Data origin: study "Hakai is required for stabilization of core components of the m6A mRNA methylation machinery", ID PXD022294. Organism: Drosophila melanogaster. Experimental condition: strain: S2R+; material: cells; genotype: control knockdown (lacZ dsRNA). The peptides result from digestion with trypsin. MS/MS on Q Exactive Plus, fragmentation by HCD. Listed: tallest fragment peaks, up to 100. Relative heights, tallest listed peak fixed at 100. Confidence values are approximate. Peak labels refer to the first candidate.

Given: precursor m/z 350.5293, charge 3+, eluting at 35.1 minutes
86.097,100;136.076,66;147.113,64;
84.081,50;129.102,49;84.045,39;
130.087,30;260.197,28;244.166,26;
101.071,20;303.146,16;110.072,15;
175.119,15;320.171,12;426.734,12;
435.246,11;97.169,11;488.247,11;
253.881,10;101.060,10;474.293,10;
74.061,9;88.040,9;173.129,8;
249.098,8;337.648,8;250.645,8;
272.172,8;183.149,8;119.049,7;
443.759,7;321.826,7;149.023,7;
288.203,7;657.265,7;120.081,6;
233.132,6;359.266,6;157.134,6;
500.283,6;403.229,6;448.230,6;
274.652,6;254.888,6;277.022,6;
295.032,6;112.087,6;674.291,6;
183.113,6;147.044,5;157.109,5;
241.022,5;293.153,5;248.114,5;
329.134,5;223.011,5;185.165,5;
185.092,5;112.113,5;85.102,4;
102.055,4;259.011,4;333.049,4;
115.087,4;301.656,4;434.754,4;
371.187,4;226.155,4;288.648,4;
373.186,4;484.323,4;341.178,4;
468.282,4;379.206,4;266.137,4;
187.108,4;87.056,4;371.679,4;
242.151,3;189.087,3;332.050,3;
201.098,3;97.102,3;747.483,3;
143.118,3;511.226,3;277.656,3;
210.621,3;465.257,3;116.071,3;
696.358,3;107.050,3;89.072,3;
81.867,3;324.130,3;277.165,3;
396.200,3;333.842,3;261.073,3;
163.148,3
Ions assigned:
- y1 +K, 147.11
- y1++, 74.06
- y2 +I, 260.20
- y3 +V, 359.27
- y4 +D, 474.29
- y7++ +RQQ, 443.76
- b2 +YR, 320.17
- b3 +Q, 448.23
- b4++ +Q, 288.65
- y1-H2O, 129.10
- y1-NH3, 130.09
- y7-H2O++, 434.75
- y7-NH3++, 435.25
- b2-NH3, 303.15
- b5-NH3, 674.29
- b5-NH3++, 337.65
- Imm-Q-NH3, 84.05
- Imm-K-NH3, 84.08
- Imm-L/I, 86.10
- Imm-D, 88.04
- Imm-Q, 101.07
- Imm-R-NH3, 112.09
- Imm-Y, 136.08
Peptide call: YRQQDVIK
Confidence in the match: 0.99
Formula: C46H76N14O14
Monoisotopic mass: 1048.5665 Da
Intensity explained: 56%
Backbone bonds with an ion: 7 of 7
Protein match: Zinc finger FYVE domain-containing protein (Sara, Q960V6)
Location: 1053-1060
Precursor neutral mass: 1048.566 Da
Stretches of unproven order: none